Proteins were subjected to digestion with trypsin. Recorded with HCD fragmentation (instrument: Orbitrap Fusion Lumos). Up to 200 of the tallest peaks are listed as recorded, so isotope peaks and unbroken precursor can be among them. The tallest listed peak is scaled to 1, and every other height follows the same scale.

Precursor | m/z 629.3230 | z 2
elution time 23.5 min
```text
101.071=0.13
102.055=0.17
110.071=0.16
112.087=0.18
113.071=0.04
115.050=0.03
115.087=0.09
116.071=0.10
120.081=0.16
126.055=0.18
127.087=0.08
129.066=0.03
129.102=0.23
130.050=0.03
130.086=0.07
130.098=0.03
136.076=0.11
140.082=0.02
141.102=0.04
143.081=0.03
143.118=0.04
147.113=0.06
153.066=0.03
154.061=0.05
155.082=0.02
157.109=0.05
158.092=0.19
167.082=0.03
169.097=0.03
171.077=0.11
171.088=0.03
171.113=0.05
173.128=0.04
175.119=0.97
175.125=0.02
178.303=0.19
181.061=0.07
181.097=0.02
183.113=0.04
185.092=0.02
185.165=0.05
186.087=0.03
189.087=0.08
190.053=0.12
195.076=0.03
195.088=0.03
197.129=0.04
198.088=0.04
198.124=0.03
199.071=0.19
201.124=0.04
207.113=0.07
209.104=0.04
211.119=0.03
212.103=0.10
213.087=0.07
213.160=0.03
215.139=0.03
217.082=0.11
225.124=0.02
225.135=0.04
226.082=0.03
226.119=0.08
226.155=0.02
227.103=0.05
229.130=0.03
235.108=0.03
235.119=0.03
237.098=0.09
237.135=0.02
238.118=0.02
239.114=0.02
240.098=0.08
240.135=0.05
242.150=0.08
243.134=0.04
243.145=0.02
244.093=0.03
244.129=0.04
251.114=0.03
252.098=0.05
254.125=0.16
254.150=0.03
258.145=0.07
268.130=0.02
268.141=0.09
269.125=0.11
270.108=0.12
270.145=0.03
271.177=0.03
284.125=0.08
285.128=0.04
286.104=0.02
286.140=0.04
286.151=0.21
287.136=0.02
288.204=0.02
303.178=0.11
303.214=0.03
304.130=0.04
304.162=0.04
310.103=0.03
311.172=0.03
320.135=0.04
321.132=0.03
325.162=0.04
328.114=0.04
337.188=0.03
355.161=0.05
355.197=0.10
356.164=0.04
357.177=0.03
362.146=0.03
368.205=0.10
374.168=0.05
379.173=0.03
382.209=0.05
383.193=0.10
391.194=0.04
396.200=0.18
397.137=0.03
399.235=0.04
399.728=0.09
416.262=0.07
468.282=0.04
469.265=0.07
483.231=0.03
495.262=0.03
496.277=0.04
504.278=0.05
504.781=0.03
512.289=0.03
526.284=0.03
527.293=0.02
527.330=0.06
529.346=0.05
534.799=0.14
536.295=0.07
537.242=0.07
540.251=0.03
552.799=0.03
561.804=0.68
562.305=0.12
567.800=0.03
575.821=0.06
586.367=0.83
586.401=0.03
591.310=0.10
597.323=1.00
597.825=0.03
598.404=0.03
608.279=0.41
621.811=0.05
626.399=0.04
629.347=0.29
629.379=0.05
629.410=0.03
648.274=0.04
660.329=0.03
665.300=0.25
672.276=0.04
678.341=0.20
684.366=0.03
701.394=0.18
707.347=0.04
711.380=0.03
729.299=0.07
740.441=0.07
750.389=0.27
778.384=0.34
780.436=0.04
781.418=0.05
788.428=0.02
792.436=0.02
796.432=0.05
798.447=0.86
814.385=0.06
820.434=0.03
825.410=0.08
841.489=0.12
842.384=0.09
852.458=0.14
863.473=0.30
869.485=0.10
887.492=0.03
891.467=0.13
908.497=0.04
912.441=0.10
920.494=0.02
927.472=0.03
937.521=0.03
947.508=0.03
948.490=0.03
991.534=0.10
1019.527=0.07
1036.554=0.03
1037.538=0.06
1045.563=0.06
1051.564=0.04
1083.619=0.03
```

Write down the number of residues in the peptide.
Residue count: 10.

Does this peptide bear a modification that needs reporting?
Yes, the following: acetylation on the N-terminus and oxidation on M1.

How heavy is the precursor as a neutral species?
Neutral mass = 2 × (m/z − 1.00728) = 1256.631 Da.

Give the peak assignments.
y1 = 175.119, y2 = 303.178, y3 = 416.262, y4 = 529.346, y5 = 586.367, y6 = 701.394, y7 = 798.447, y7²⁺ = 399.728, y9²⁺ = 534.799, b1 = 190.053, b5 = 672.276, b6 = 729.299, b7 = 842.384, y1-H2O = 157.109, y1-NH3 = 158.092, y2-NH3 = 286.151, y3-NH3 = 399.235, y6-NH3 = 684.366, y7-H2O = 780.436, y7-NH3 = 781.418, y8-NH3 = 937.521, y8-NH3²⁺ = 469.265, y9-NH3 = 1051.564, y9-NH3²⁺ = 526.284, b2-CH4SO = 240.098, b3-CH4SO = 396.200, b5-CH4SO = 608.279, b6-CH4SO = 665.300, b7-CH4SO = 778.384, b8-CH4SO = 891.467, b9-CH4SO = 1019.527, a7 = 814.385, precursor-CH4SO²⁺ = 597.323, internal PDG = 270.108, internal DGL = 286.140, internal NRP = 368.205, internal PDGL = 383.193, internal NRPD = 483.231, internal PDGLI = 496.277, immonium Q = 101.071, immonium R-NH3 = 112.087, precursor-CH4SO²⁺ 13C = 597.825

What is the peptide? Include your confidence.
1. [Acetyl]-M[Oxidation]NRPDGLIQR (very strong)
Another precursor seems to contribute: ESESFSSISER, 2+, precursor 629.28. Ions: b2 = 217.082, y2 = 304.162, y3 = 391.194, y4 = 504.278, y5 = 591.310, y6 = 678.341, y7 = 825.410, y8 = 912.441